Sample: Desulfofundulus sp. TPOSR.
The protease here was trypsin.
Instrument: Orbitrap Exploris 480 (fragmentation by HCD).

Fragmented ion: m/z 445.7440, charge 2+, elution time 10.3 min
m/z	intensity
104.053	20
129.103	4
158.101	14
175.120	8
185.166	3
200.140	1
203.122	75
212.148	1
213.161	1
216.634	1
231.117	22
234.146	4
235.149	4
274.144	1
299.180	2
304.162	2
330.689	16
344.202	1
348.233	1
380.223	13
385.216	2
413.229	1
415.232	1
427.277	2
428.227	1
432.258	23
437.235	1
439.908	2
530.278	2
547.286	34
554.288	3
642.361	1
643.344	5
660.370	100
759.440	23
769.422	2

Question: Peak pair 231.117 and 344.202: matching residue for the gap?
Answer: That is a gap of 113.085, so it matches leucine or isoleucine (L/I) (residue mass 113.084).

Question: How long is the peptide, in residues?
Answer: 7 residues in total.

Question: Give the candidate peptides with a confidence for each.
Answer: MVLDKER
Confidence: 0.99

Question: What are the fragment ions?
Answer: 104.053: immonium M, 175.120: y1+, 185.166: internal VL-CO, 203.122: a2+, 213.161: internal VL, 231.117: b2+, 274.144: y4++, 304.162: y2+, 330.689: y5++, 344.202: b3+, 380.223: y6++, 415.232: y3-NH3+, 432.258: y3+, 437.235: precursor-NH3++, 547.286: y4+, 642.361: y5-H2O+, 643.344: y5-NH3+, 660.370: y5+, 759.440: y6+

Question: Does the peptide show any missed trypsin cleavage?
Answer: 1 found, after K5.

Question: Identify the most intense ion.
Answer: The peak at m/z 660.370 is the ion y5+, which here means the last 5 residues (LDKER), charge 1+.

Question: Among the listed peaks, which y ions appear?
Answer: y1, y2, y3, y4, y5 and y6.

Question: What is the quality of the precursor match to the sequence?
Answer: The deviation from the calculated m/z of 445.7418 is +4.8 ppm.